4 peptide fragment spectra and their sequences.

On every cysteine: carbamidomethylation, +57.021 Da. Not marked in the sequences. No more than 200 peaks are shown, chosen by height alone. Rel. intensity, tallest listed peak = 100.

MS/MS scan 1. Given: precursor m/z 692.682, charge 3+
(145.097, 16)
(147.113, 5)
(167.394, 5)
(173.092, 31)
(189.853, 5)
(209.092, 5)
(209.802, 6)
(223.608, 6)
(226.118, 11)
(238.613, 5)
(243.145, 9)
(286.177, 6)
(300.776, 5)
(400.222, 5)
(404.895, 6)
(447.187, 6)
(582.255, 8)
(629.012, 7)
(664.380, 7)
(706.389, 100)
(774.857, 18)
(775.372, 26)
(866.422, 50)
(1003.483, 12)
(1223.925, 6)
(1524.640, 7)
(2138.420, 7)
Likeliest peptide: TALNKPYGEVHCPSFVTR [probable, 90%]
Fragment assignments: y6+ 706.39, y7+ 866.42, y8+ 1003.48, y13++ 774.86, b2+ 173.09, b3+ 286.18, b4+ 400.22, a2+ 145.10, internal NK 243.15, internal PYGE 447.19

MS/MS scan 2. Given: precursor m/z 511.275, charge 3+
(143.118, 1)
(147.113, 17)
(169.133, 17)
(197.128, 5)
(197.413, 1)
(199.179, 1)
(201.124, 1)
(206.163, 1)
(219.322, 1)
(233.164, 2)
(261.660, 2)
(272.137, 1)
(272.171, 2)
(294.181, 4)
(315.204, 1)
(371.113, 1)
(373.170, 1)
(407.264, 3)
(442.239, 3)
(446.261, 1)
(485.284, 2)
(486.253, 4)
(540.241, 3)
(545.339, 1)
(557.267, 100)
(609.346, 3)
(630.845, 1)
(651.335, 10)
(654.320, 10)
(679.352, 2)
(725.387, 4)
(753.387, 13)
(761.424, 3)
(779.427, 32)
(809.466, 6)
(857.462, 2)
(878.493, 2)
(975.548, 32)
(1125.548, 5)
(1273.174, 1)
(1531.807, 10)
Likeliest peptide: RDIGDPVKEDIFK [secure, 99%]
Fragment assignments: y1+ 147.11, y2+ 294.18, y3+ 407.26, y5+ 651.34, y6+ 779.43, y7+ 878.49, y8+ 975.55, y11++ 630.85, b2+ 272.14, b4+ 442.24, b5+ 557.27, b6+ 654.32, b7+ 753.39, b10+ 1125.55, y6-H2O+ 761.42, y12-H2O++ 679.35, b5-NH3+ 540.24, parent+ 1531.81, internal PV-CO 169.13, internal PV 197.13, internal KED 373.17, internal KEDI 486.25

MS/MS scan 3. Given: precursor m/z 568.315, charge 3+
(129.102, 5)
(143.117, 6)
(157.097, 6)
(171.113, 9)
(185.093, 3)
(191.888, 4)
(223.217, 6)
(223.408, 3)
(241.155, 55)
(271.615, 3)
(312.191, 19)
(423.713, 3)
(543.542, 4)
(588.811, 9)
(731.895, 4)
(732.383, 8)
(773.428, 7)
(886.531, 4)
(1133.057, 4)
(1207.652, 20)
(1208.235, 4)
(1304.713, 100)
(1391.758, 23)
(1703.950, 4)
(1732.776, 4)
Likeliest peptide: (ac)-VVASPPSHLMELPRK [probable, 90%]
Fragment assignments: y6+ 773.43, y7+ 886.53, y10+ 1207.65, y11+ 1304.71, y12+ 1391.76, y13++ 731.90, b2+ 241.16, b3+ 312.19, y1-H2O+ 129.10, internal VA-CO 143.12, internal SP-CO 157.10, internal VA 171.11, internal SP 185.09

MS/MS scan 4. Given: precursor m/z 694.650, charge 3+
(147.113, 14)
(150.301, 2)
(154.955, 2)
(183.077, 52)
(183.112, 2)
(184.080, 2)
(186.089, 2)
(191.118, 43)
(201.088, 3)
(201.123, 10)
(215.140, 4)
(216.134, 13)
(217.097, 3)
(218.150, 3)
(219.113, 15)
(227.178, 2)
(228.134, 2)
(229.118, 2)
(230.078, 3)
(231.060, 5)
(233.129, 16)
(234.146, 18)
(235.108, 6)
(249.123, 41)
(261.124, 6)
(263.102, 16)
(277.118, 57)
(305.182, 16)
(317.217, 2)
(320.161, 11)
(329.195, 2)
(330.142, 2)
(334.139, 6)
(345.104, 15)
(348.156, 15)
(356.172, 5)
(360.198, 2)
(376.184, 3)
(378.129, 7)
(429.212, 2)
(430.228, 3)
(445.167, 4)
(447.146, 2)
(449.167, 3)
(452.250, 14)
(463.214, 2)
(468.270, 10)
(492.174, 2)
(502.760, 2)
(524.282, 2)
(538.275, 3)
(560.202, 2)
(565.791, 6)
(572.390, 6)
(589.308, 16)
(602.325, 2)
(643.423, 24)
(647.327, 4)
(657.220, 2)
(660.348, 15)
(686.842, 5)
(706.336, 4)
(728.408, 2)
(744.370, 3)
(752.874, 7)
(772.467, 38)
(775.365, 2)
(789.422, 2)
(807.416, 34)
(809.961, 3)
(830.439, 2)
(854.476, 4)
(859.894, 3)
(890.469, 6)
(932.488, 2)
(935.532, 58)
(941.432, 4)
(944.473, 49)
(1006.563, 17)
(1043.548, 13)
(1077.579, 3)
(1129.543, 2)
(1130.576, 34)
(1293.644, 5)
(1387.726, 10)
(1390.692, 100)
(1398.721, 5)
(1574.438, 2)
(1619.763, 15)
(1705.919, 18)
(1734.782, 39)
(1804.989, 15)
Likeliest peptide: (ac)-SAFDDNPYSVHFAHFASK [secure, 99%]
Fragment assignments: y1+ 147.11, y2+ 234.15, y3+ 305.18, y4+ 452.25, y5+ 589.31, y6+ 660.35, y7+ 807.42, y8+ 944.47, y9+ 1043.55, y10+ 1130.58, y10++ 565.79, y11+ 1293.64, y11++ 647.33, y12+ 1390.69, y13++ 752.87, y14+ 1619.76, y15+ 1734.78, y16++ 941.43, b2+ 201.09, b3+ 348.16, y2-H2O+ 216.13, y12-H2O++ 686.84, b2-H2O+ 183.08, b3-H2O+ 330.14, b4-H2O+ 445.17, b5-H2O+ 560.20, a3+ 320.16, internal AF-CO 191.12, internal AF 219.11, internal DN 230.08, internal DD 231.06, internal PY-CO 233.13, internal FD-CO 235.11, internal PY 261.12, internal FD 263.10, internal AFD 334.14, internal DDN 345.10, internal HFA 356.17, internal FDD 378.13, internal AFDD 449.17, internal FDDN 492.17, b2-H2O+ M+1 184.08

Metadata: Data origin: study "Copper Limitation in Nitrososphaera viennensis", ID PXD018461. The sample was obtained from Nitrososphaera viennensis EN76. The study examines how the soil ammonia-oxidizing archaeon Nitrososphaera viennensis responds to copper limitation induced by the chelator TETA. Transcriptomics compared copper-limited and copper-replete cultures. Proteomics covered only two copper-limited cultures harvested on day 13, with no control proteomes. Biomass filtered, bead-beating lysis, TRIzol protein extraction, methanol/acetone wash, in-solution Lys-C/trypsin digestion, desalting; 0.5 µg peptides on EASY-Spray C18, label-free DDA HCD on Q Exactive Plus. Digest: trypsin. What were the spectra measured on? Q Exactive Plus. Fragment m/z values are singly charged equivalents where a charge could be assigned, and as recorded otherwise.